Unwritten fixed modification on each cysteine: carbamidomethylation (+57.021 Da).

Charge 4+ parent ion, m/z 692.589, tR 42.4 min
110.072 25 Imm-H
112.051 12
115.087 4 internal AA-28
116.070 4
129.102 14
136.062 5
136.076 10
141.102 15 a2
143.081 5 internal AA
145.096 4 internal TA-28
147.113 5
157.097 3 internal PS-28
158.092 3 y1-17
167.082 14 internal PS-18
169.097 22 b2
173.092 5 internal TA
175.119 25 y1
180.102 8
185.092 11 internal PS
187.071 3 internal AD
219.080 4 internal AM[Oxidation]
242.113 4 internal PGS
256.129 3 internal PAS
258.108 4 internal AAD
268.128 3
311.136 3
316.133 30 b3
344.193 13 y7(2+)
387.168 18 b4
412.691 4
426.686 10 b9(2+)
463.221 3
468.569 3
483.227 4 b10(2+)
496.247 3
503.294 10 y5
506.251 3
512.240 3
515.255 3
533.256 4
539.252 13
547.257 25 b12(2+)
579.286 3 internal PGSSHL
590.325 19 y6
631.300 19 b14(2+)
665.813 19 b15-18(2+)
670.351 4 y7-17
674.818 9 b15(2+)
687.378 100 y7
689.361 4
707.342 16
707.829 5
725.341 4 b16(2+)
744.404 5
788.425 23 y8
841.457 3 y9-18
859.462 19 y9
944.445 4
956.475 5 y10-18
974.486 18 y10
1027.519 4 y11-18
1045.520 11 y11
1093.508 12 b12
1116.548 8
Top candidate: PAM[Oxidation]APGSSHLGAPASTTTAADATPSGSLAR (99%)
Mods: oxidation on M3
Matched intensity: 79%
Bond coverage: 17 of 29
Protein: Coronin-1B (CORO1B, Q9BR76)
Protein positions: 417-446
Taxon: Homo sapiens

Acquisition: The material is from Homo sapiens. The sample: strain: HUVEC (primary human umbilical vein endothelial cells); material: endothelial cells; treatment: interleukin 1-beta; extract: nuclear protein fraction; method: label-free DDA, Q Exactive. The digesting enzyme was trypsin. The method of fragmentation was HCD.